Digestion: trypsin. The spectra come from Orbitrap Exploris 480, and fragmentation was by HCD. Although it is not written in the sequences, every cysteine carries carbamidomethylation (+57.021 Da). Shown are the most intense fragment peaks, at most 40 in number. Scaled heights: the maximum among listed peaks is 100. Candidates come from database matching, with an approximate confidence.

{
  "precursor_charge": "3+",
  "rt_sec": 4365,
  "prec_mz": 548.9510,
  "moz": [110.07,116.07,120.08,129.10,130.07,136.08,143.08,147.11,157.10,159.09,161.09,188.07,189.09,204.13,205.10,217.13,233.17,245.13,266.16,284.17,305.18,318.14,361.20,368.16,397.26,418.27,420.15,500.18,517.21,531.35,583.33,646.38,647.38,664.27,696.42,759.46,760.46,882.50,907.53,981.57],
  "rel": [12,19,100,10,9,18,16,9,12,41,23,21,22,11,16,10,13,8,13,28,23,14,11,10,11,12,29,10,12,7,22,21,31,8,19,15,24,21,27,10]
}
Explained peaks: y1 (147.11), y2 (284.17), y3 (397.26), y4 (583.33), y5 (696.42), y6 (882.50), y7 (981.57), b4 (420.15), b5 (517.21), b6 (664.27), y1-H2O (129.10), y2-H2O (266.16), b5-NH3 (500.18), int PF-CO (217.13), int PF (245.13), imm H (110.07), imm F (120.08), imm W (159.09)
Best hit: TM[+15.9949]GNPFVWIWLHK
Estimated confidence: 0.99
Modifications: oxidation on M2 | Formula: C80H113N19O17S | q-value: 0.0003 | Precursor neutral mass: 1643.831 Da | Order taken from the database: T1-N4
Probable second peptide in the scan: STFLDIITGK (2+, m/z 547.81): b2 (189.09), y2 (204.13), y3 (305.18), y4 (418.27), y5 (531.35), y6 (646.38), y7 (759.46)